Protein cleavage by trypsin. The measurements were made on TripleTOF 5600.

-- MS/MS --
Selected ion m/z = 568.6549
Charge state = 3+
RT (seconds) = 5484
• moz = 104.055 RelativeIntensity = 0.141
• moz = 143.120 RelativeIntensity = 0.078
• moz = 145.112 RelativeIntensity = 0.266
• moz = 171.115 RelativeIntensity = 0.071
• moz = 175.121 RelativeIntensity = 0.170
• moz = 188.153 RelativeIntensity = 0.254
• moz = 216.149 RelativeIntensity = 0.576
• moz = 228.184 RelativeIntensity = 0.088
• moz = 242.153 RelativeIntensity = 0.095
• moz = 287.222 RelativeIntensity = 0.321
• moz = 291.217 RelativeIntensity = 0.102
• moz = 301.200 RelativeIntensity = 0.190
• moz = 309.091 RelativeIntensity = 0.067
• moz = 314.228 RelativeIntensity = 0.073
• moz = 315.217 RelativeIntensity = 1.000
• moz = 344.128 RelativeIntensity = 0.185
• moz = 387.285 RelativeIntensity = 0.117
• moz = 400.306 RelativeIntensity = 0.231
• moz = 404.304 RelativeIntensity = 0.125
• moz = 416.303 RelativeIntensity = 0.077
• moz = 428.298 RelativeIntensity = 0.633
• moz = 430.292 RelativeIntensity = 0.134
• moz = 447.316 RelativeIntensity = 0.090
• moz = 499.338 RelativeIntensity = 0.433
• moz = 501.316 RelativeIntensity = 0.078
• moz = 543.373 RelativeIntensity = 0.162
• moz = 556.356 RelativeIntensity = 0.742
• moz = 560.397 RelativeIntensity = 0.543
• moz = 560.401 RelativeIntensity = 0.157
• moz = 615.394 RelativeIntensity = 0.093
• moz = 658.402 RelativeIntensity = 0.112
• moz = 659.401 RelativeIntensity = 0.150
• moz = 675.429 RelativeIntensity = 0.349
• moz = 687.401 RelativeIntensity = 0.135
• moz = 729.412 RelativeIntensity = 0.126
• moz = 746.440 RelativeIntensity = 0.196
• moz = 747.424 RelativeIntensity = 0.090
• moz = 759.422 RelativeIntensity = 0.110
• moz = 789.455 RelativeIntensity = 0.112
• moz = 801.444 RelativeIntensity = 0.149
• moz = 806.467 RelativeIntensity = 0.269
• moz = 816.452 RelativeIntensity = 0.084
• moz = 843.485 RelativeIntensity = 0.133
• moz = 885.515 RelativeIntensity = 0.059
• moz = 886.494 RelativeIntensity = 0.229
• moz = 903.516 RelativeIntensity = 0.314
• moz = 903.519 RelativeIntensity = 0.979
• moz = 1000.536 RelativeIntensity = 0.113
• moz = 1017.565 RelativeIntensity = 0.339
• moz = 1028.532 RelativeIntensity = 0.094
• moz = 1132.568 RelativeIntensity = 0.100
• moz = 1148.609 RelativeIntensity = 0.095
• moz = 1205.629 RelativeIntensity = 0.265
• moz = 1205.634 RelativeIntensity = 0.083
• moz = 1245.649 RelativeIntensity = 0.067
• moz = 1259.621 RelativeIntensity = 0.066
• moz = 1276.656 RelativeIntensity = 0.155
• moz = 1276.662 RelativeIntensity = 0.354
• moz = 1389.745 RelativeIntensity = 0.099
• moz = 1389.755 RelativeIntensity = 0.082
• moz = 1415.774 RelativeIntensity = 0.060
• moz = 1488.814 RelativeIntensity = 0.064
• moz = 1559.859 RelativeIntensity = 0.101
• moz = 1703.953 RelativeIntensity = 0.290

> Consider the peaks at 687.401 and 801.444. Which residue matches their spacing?
The distance between the peaks is 114.043, which fits the residue mass of asparagine (N), 114.043.

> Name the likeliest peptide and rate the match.
(itraq4)-AVIAGMNPMDLK(itraq4)R, probability 99%

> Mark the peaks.
| m/z | ion |
|---|---|
| 175.12 | y1 |
| 447.32 | y2 |
| 560.40 | y3 |
| 675.43 | y4 |
| 806.47 | y5 |
| 903.52 | y6 |
| 1017.57 | y7 |
| 1148.61 | y8 |
| 1205.63 | y9 |
| 1276.66 | y10 |
| 1389.75 | y11 |
| 1488.81 | y12 |
| 216.15 | b1 |
| 315.22 | b2 |
| 428.30 | b3 |
| 499.34 | b4 |
| 556.36 | b5 |
| 687.40 | b6 |
| 801.44 | b7 |
| 430.29 | y2-NH3 |
| 543.37 | y3-NH3 |
| 658.40 | y4-NH3 |
| 885.52 | y6-H2O |
| 886.49 | y6-NH3 |
| 1000.54 | y7-NH3 |
| 1259.62 | y10-NH3 |
| 188.15 | a1 |
| 287.22 | a2 |
| 400.31 | a3 |
| 659.40 | a6 |
| 1703.95 | precursor |
| 344.13 | int. PMD |
| 501.32 | int. DLK(itraq4) |
| 729.41 | int. PMDLK(itraq4) |
| 104.06 | Imm-M |

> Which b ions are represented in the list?
b1, b2, b3, b4, b5, b6 and b7.

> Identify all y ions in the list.
y1, y2, y3, y4, y5, y6, y7, y8, y9, y10, y11 and y12.

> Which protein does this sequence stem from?
Chaperonin GroEL (groEL, B5EN19), residues 106 to 118.